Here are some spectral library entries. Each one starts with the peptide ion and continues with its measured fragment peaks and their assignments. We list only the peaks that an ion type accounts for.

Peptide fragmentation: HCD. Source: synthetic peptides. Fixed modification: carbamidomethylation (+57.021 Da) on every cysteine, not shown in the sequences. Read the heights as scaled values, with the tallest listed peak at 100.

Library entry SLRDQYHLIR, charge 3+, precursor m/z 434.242
  110.071/72 Imm-H
  112.086/6 Imm-R-NH3
  136.076/48 Imm-Y
  158.092/6 y(1)-NH3
  173.128/33 a(2)
  175.119/50 y(1)
  201.124/12 b(2)
  223.155/5 internal HL-CO
  251.150/9 internal HL
  269.676/42 y(4) 2+
  271.176/5 y(2)-NH3
  288.203/37 y(2)
  351.210/6 y(5) 2+
  357.224/5 b(3)
  401.287/100 y(3)
  406.726/11 y(6)-NH3 2+
  450.717/12 b(7) 2+
  472.251/31 b(4)
  538.346/52 y(4)
  542.289/27 y(8)-NH3 2+
  550.804/10 y(8) 2+
  572.317/16 a(5)
  600.310/50 b(5)
  607.338/7 y(9) 2+
  735.379/39 a(6)
  763.373/42 b(6)
Estimated confidence: confident